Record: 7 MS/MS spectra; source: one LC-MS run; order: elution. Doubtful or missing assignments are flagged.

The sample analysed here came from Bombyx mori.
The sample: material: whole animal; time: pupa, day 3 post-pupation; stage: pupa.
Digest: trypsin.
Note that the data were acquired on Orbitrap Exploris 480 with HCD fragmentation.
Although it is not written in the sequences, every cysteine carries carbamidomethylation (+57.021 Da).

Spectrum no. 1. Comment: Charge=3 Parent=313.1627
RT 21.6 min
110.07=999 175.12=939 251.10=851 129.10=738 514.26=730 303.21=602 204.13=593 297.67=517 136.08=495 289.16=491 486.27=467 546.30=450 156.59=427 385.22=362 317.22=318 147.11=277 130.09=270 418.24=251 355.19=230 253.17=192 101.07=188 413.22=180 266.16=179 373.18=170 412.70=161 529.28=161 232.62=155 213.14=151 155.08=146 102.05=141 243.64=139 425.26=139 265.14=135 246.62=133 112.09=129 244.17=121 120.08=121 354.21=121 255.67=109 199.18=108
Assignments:
175.12: y1
303.21: y2
418.24: y3
546.30: y4
355.19: y5^2
412.70: y6^2
529.28: y4-NH3
265.14: y4-NH3^2
373.18: b6-H2O^2
101.07: Imm-Q
112.09: Imm-R-NH3
136.08: Imm-Y
Ranked matches: {"IDYQDKR": 0.98}

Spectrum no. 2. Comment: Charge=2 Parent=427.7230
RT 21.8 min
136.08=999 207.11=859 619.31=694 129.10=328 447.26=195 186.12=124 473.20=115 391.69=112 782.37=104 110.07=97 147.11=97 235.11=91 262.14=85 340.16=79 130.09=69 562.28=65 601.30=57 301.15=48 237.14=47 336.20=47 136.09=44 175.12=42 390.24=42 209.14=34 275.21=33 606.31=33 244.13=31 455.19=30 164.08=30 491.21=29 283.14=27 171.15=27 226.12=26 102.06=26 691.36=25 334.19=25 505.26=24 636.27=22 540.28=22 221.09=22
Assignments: none made
Ranked matches: unassigned

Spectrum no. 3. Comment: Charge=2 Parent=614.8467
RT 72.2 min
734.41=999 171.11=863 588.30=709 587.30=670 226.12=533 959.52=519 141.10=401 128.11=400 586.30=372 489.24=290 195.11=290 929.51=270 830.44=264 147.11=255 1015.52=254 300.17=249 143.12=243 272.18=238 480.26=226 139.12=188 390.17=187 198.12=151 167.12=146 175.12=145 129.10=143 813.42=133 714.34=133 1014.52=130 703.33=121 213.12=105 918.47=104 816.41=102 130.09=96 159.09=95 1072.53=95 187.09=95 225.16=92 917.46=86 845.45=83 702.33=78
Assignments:
147.11: y1
734.41: y6
959.52: y8
480.26: y8^2
171.11: b2
129.10: y1-H2O
130.09: y1-NH3
845.45: y7-NH3
143.12: a2
390.17: PYE internal
489.24: PYEV internal
588.30: PYEVV internal
714.34: PQPYEV internal
Ranked matches: {"VAVPQPYEVVK": 0.65, "something unlisted": 0.35}

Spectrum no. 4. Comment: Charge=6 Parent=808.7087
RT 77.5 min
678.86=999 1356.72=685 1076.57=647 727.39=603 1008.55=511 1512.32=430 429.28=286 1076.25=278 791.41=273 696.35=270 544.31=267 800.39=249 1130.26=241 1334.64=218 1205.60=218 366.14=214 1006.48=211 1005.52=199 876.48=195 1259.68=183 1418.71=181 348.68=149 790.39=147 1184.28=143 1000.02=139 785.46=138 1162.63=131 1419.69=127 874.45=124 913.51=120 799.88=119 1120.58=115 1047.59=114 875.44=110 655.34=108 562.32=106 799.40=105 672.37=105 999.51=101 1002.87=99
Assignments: none made
Ranked matches: no reliable match

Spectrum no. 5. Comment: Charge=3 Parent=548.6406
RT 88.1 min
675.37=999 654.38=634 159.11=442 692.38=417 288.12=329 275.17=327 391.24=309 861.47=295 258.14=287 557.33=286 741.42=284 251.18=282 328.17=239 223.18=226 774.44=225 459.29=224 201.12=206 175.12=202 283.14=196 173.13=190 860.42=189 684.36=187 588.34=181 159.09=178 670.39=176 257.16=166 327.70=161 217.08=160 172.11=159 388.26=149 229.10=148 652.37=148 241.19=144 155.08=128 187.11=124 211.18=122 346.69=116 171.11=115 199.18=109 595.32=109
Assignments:
391.24: y3
595.32: y5
692.38: y6
346.69: y6^2
670.39: b6
860.42: y8-NH3
652.37: b6-H2O
Ranked matches: {"TKPMVLPGQPGFPFK": 0.70, "something unlisted": 0.30}

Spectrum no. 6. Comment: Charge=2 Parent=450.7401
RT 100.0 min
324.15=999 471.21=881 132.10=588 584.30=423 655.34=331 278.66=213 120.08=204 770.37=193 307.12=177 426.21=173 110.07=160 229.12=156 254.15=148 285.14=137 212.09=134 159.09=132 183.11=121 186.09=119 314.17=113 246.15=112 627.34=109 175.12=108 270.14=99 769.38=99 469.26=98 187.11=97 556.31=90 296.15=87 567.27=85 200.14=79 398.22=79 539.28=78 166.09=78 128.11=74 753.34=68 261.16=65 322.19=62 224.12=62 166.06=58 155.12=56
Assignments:
132.10: y1
246.15: y2
324.15: b2
471.21: b3
584.30: b4
655.34: b5
769.38: b6
229.12: y2-NH3
296.15: a2
556.31: a4
627.34: a5
186.09: AN internal
261.16: FL internal
285.14: HF internal
398.22: HFL internal
469.26: HFLA internal
110.07: Imm-H
120.08: Imm-F
159.09: Imm-W
Ranked matches: {"WHFLANL": 0.80, "something unlisted": 0.20}

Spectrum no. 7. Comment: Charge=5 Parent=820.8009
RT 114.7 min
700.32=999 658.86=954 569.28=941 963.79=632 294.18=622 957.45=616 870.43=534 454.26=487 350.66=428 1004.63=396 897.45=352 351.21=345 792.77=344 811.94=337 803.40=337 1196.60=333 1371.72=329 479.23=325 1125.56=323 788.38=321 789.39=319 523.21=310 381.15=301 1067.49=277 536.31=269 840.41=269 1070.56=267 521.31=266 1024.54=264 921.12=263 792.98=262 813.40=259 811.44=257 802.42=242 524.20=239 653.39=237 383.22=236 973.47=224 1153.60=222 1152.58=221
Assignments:
383.22: y3
454.26: y4
569.28: y5
700.32: y6
350.66: y6^2
813.40: y7
870.43: y8
957.45: y9
479.23: y9^2
1070.56: y10
840.41: y15^2
Ranked matches: {"AAPFNNWLDGTREDLVDM[Oxidation]FIVHTIEEISGLMDAHAR": 0.90}